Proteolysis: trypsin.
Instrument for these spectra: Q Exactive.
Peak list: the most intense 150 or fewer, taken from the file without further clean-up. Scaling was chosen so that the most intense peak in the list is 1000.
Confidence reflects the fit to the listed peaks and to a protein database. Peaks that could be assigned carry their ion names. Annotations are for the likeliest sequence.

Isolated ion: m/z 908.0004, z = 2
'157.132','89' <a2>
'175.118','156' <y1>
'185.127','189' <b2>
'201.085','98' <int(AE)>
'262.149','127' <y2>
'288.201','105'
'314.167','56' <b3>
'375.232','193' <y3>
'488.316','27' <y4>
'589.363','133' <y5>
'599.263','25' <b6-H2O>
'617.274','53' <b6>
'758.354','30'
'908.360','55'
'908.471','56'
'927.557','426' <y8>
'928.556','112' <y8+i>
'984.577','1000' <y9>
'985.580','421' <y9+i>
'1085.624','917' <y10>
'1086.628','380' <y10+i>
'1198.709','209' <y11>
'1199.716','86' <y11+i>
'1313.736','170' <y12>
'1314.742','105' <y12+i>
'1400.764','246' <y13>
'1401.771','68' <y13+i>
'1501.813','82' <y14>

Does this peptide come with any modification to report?
No, there is none to report.

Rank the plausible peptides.
LAETSDLTGPQLTILSR
P(correct): 99%

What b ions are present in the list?
b2, b3 and b6.